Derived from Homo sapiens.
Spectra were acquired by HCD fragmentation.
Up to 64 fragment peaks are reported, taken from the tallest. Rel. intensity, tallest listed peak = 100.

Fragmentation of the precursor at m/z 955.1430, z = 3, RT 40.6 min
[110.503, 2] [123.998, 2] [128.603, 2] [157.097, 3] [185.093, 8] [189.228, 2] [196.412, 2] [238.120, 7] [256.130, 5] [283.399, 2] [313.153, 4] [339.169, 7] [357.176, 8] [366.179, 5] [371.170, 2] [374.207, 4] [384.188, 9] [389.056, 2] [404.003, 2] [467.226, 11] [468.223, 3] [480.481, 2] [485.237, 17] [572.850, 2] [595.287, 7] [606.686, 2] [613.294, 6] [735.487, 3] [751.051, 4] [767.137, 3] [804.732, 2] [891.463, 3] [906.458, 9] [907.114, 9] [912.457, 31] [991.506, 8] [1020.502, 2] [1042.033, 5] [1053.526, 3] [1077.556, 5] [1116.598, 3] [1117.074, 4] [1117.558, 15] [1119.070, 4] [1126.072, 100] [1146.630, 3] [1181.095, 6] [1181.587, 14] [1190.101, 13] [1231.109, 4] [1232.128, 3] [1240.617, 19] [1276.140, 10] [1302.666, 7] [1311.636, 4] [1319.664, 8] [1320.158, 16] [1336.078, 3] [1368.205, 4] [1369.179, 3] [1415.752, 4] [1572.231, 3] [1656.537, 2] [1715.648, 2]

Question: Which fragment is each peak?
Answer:
mz,ion
1126.072,y20++
912.457,y25+++
1240.617,y22++
485.237,b6
1320.158,y24++ iso1
1117.558,y20-NH3++
1181.587,y21-NH3++
1190.101,y21++
467.226,b6-H2O
1276.140,y23++
384.188,b5
357.176,internal-PSAT
185.093,internal-PS
991.506,y17++
1319.664,y24++
238.120,internal-APS-H2O
595.287,b7-H2O
1302.666,y11
1181.095,y21-H2O++
613.294,b7
256.130,internal-APS
1077.556,y19++
366.179,b5-H2O
1042.033,y18++
1117.074,y20-H2O++
313.153,b4
1415.752,y12
1368.205,y25++
1311.636,b14
157.097,internal-PS-CO
1116.598,y9
891.463,y15++
1232.128,y22-NH3++

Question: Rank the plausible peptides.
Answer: GAPSATQPATAETQHIADQVRSQLEEK - very high, 99%